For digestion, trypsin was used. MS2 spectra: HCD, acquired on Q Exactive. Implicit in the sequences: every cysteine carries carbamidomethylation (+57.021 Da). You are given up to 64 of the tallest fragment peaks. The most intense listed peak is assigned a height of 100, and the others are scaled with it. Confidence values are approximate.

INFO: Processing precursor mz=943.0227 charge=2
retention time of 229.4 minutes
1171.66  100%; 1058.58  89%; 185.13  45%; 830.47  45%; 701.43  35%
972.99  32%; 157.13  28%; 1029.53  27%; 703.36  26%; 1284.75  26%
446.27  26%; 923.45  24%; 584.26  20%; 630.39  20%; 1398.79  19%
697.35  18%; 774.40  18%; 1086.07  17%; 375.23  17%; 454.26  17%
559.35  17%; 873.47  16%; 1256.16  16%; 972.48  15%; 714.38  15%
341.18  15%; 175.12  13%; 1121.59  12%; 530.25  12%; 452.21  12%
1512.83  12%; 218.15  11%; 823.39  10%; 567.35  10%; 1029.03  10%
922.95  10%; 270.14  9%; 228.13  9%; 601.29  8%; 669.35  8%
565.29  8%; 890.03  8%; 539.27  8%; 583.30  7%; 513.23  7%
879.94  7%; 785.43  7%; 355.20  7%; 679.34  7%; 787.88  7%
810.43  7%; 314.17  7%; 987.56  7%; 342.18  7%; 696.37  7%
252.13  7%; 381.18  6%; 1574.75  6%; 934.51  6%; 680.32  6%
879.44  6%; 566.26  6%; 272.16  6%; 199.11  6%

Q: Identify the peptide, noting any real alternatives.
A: ALSTNNLLDLEAALATVR (99%)

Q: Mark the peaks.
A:
157.13: a2+
175.12: y1+
185.13: b2+
228.13: int NL
272.16: b3+
314.17: int LEA
342.18: int NNL
355.20: b4-H2O+
375.23: y3+
446.27: y4+
559.35: y5+
584.26: b6-NH3+
601.29: b6+
630.39: y6+
696.37: b7-H2O+
697.35: b7-NH3+
701.43: y7+
714.38: b7+
810.43: b8-NH3+
830.47: y8+
934.51: p-NH3++
1058.58: y10+
1171.66: y11+
1284.75: y12+
1398.79: y13+
1512.83: y14+

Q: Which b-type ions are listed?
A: b2, b3, b6 and b7.

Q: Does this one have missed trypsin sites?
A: It has none.